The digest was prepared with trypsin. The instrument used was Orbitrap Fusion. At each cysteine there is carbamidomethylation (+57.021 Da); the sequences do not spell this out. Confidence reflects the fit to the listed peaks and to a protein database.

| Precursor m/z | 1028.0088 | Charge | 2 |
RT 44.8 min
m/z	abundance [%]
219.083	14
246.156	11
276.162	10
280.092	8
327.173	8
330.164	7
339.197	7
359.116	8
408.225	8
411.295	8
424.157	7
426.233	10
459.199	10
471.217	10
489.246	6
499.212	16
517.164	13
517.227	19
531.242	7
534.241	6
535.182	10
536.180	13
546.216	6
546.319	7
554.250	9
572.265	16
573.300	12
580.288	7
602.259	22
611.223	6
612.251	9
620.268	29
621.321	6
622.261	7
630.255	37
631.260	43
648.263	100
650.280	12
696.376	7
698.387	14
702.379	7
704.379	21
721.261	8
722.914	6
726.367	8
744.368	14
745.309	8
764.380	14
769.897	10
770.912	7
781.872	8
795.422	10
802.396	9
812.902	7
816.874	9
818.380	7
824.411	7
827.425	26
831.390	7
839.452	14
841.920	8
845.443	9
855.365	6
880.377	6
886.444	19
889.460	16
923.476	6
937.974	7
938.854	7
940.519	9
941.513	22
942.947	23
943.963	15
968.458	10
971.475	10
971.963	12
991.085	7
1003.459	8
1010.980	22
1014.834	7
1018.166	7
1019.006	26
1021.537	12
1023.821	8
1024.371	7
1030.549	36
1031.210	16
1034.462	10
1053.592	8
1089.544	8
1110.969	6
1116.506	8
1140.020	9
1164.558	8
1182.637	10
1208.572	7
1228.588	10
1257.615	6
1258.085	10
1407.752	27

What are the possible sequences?
IGN[Deamidated]SGSMPQEIIEGFAYLK, good, 95%

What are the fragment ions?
{"b7": 648.263, "b7-H2O": 630.255, "a7": 620.268, "y12": 1407.752, "parent-H2O++": 1019.006, "y7": 827.425, "y17++": 942.947, "y12++": 704.379, "b6": 517.227, "b6-H2O": 499.212, "y6": 698.387, "y18++": 971.475, "b12": 1228.588, "y13++": 769.897, "y10": 1182.637, "y8": 940.519, "b8": 745.309, "y9": 1053.592, "y15++": 841.920, "y8-NH3": 923.476, "b9-H2O": 855.365}